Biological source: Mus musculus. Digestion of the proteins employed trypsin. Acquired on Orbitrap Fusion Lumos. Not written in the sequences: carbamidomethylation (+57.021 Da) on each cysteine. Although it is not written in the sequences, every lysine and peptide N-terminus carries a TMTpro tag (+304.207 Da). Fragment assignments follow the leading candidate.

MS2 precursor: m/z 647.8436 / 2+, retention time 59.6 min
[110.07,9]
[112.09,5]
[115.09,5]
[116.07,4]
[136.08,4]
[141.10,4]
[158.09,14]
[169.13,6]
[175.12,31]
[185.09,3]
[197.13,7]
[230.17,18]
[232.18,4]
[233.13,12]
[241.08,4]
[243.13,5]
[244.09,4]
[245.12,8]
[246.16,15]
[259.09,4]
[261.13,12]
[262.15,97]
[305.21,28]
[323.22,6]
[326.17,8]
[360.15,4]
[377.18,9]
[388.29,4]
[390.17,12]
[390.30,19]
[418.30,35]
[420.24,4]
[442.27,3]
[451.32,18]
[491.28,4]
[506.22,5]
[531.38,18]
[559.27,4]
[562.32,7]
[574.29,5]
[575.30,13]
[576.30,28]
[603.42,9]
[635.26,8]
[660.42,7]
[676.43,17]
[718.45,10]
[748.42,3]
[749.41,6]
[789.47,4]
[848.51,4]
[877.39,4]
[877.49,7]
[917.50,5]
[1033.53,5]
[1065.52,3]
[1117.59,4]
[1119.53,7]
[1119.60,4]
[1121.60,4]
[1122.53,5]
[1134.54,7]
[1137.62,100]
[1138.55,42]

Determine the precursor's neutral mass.
1293.673 Da, where the mass equals 2 times (m/z − 1.00728).

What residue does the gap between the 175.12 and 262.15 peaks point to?
The gap is 87.03, which matches serine (S), residue mass 87.03.

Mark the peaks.
112.09 [imm. R-17], 158.09 [y1-17], 175.12 [y1], 245.12 [y2-17], 262.15 [y2], 305.21 [tag ion], 360.15 [y3-17], 377.18 [y3], 390.30 [a1], 418.30 [b1], 506.22 [y4], 531.38 [b2], 635.26 [y5], 660.42 [b3], 789.47 [b4], 877.39 [y7], 1033.53 [b6]

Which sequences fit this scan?
LLEEEDSR 99%

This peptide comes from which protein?
Coiled-coil domain-containing protein 124 (Ccdc124, Q9D8X2), residues 73 to 80.

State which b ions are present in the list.
b1, b2, b3, b4 and b6.